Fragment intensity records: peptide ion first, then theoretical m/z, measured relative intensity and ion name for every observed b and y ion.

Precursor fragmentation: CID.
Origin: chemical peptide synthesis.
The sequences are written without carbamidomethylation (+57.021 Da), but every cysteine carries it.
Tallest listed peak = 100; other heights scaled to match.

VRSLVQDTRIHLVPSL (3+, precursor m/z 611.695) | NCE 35
172.108|1 b(3)++
219.134|6 y(2)
256.177|1 b(2)
278.184|1 b(5)++
316.187|100 y(3)
333.203|1 y(6)++
342.214|4 b(6)++
343.209|1 b(3)
415.255|8 y(4)
450.251|1 b(8)++
456.293|1 b(4)
518.319|23 y(9)++
528.301|4 b(9)++
528.339|4 y(5)
555.361|6 b(5)
575.833|2 y(10)++
584.844|8 b(10)++
639.862|1 y(11)++
653.373|21 b(11)++
665.398|2 y(6)
683.420|1 b(6)
689.396|1 y(12)++
709.915|27 b(12)++
745.938|24 y(13)++
778.482|1 y(7)
789.454|1 y(14)++
798.447|31 b(7)
851.492|8 b(15)++
867.505|1 y(15)++
899.495|1 b(8)
934.583|1 y(8)
1035.631|1 y(9)
1055.596|1 b(9)
1150.658|1 y(10)
1168.680|1 b(10)

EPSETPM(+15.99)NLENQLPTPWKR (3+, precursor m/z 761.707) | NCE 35
227.103|2 b(2)
245.150|2 y(3)++
293.677|7 y(4)++
303.214|3 y(2)
314.135|1 b(3)
344.200|7 y(5)++
392.727|49 y(6)++
443.177|3 b(4)
449.269|24 y(7)++
489.293|1 y(3)
513.298|11 y(8)++
544.225|6 b(5)
570.320|38 y(9)++
586.346|28 y(4)
634.841|100 y(10)++
641.278|2 b(6)
687.394|14 y(5)
691.383|34 y(11)++
748.404|45 y(12)++
784.446|30 y(6)
821.922|30 y(13)++
897.531|6 y(7)
902.356|2 b(8)
1015.440|4 b(9)
1025.589|6 y(8)
1077.536|3 y(18)++
1139.632|2 y(9)
1144.483|4 b(10)
1268.675|1 y(10)
1386.584|2 b(12)

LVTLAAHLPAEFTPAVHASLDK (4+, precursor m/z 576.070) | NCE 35
188.116|1 y(3)++
213.160|35 b(2)
224.122|1 y(6)+++
257.145|1 y(7)+++
262.140|1 y(2)
267.150|1 y(5)++
313.175|1 y(9)+++
314.207|10 b(3)
346.857|1 y(10)+++
375.224|1 y(3)
385.214|2 y(7)++
395.880|2 y(11)+++
410.258|12 b(8)++
420.732|1 y(8)++
427.292|13 b(4)
438.894|3 y(12)+++
458.784|6 b(9)++
462.256|7 y(4)
462.574|7 y(13)+++
469.259|30 y(9)++
494.303|6 b(10)++
498.329|21 b(5)
519.783|27 y(10)++
532.619|26 y(15)+++
558.824|20 b(11)++
569.366|1 b(6)
590.330|1 b(17)+++
593.317|36 y(11)++
601.984|22 y(17)+++
614.009|4 b(18)+++
632.358|7 b(12)++
643.019|2 b(19)+++
657.838|29 y(12)++
663.358|67 y(19)+++
670.352|7 y(6)
680.714|3 b(20)+++
682.882|12 b(13)++
693.357|28 y(13)++
697.041|11 y(20)+++
706.425|16 b(7)
719.056|4 b(21)+++
730.064|42 y(21)+++
731.409|7 b(14)++
741.883|100 y(14)++
769.420|4 y(7)
798.425|10 y(15)++
819.509|14 b(8)
840.457|1 y(8)
866.954|5 y(16)++
902.473|1 y(17)++
916.561|1 b(9)
920.509|1 b(18)++
937.510|17 y(9)
964.025|1 b(19)++
987.599|3 b(10)
994.534|1 y(19)++
1020.568|1 b(20)++
1038.558|4 y(10)
1094.592|1 y(21)++
1116.641|2 b(11)
1185.626|1 y(11)
1840.012|1 b(18)

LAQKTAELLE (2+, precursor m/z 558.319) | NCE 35
185.128|4 b(2)
261.145|20 y(2)
307.187|1 b(6)++
313.187|6 b(3)
371.708|1 b(7)++
374.229|10 y(3)
402.229|1 y(7)++
428.250|23 b(8)++
441.282|6 b(4)
466.258|33 y(8)++
484.792|100 b(9)++
501.777|6 y(9)++
503.271|15 y(4)
542.330|5 b(5)
574.308|3 y(5)
613.367|17 b(6)
675.356|6 y(6)
742.409|26 b(7)
803.451|12 y(7)
855.493|72 b(8)
931.509|13 y(8)
968.578|58 b(9)
1002.547|2 y(9)

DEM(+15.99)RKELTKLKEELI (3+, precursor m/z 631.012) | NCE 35
245.077|12 b(2)
245.186|12 y(2)
316.187|2 y(5)++
338.658|2 b(5)++
374.229|3 y(3)
392.112|3 b(3)
403.179|11 b(6)++
436.776|7 y(7)++
459.721|14 b(7)++
487.300|6 y(8)++
503.271|5 y(4)
510.245|14 b(8)++
543.842|52 y(9)++
548.213|6 b(4)
574.292|58 b(9)++
608.363|17 y(10)++
631.366|1 y(5)
676.308|11 b(5)
694.882|20 b(11)++
744.450|28 y(6)
750.461|10 y(12)++
759.403|25 b(12)++
805.351|15 b(6)
823.925|67 b(13)++
823.979|67 y(13)++
872.545|24 y(7)
880.467|100 b(14)++
888.500|3 y(14)++
918.435|6 b(7)
973.593|9 y(8)
1019.483|5 b(8)
1086.677|4 y(9)
1147.578|1 b(9)
1215.719|1 y(10)
1260.662|1 b(10)

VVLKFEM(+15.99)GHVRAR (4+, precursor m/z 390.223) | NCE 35
175.119|1 y(1)
199.144|18 b(2)
201.632|1 y(3)++
213.466|1 y(5)+++
220.665|1 b(4)++
232.474|1 y(6)+++
246.156|1 y(2)
251.166|1 y(4)++
281.485|1 y(7)+++
312.228|1 b(3)
319.696|1 y(5)++
324.500|1 y(8)+++
348.207|1 y(6)++
353.188|1 b(9)+++
358.721|1 b(6)++
373.522|1 y(9)+++
402.257|1 y(3)
421.724|2 y(7)++
438.245|1 b(11)+++
440.323|1 b(4)
453.915|89 y(11)+++
460.749|1 b(8)++
486.246|2 y(8)++
486.938|100 y(12)+++
529.279|1 b(9)++
559.780|34 y(9)++
587.392|1 b(5)
623.827|3 y(10)++
638.385|1 y(5)
656.863|1 b(11)++
695.406|1 y(6)
716.434|1 b(6)
729.904|1 y(12)++
842.441|1 y(7)
863.470|1 b(7)
920.491|1 b(8)

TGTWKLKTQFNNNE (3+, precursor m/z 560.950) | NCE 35
159.076|1 b(2)
260.124|1 b(3)
262.103|2 y(2)
344.195|1 b(6)++
376.146|1 y(3)
408.242|2 b(7)++
446.203|3 b(4)
458.766|4 b(8)++
490.189|6 y(4)
497.733|2 y(8)++
522.795|10 b(9)++
554.275|7 y(9)++
574.298|1 b(5)
596.330|8 b(10)++
618.323|2 y(10)++
637.258|2 y(5)
653.351|11 b(11)++
687.382|2 b(6)
710.373|32 b(12)++
711.362|12 y(11)++
761.886|8 y(12)++
767.394|100 b(13)++
790.397|2 y(13)++
815.477|1 b(7)
866.364|1 y(7)
916.525|1 b(8)
994.459|1 y(8)
1044.584|1 b(9)
1191.652|1 b(10)

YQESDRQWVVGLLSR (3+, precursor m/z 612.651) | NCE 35
175.119|1 y(1)
262.151|3 y(2)
292.129|14 b(2)
322.708|2 y(6)++
372.242|3 y(7)++
375.235|12 y(3)
390.170|1 b(6)++
421.172|7 b(3)
454.199|3 b(7)++
465.282|3 y(8)++
488.319|17 y(4)
508.204|3 b(4)
529.311|3 y(9)++
545.341|60 y(5)
547.239|33 b(8)++
596.773|74 b(9)++
607.362|10 y(10)++
623.231|4 b(5)
644.409|66 y(6)
646.307|45 b(10)++
664.875|4 y(11)++
674.818|13 b(11)++
708.391|17 y(12)++
731.360|13 b(12)++
743.477|18 y(7)
772.913|100 y(13)++
779.332|3 b(6)
787.902|11 b(13)++
831.418|4 b(14)++
836.942|4 y(14)++
907.390|3 b(7)
929.557|2 y(8)
1057.615|1 y(9)
1093.470|4 b(8)
1192.538|5 b(9)
1328.743|1 y(11)